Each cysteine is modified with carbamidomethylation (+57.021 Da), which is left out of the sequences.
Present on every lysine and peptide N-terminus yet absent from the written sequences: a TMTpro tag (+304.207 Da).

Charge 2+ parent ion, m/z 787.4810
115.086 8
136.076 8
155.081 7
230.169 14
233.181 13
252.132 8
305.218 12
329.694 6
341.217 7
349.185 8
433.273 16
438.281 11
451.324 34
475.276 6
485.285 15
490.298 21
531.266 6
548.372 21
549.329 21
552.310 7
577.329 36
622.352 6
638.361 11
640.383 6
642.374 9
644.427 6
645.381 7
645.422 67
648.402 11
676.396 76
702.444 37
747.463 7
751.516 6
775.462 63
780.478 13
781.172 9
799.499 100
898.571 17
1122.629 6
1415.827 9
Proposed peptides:
1. QGSVVPGPPK (prob. 0.99)
Mods: only the fixed ones; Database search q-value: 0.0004; Protein's organism: Homo sapiens; Precursor neutral mass: 1572.947 Da; Order taken from the database: none
What each peak is: y1 +K at 451.324, y2 +P at 548.372, y3 +P at 645.422, y4 +G at 702.444, y5 +P at 799.499, y6 +V at 898.571, b1 +Q at 433.273, b2 +G at 490.298, b3 +S at 577.329, b4 +V at 676.396, b5 +V at 775.462, a3 at 549.329, a4 at 648.402, a5 at 747.463, internal-PG at 155.081, internal-PGP at 252.132, internal-PGPP at 349.185

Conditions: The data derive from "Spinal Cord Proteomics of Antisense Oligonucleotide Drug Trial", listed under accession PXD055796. The biological material was derived from Homo sapiens. Sample details: run type: fraction series; material: spinal cord tissue; extract: high-pH reversed-phase peptide fraction; fraction: 05. enzyme=trypsin. Tandem mass spectra were obtained on Orbitrap Astral by means of HCD fragmentation.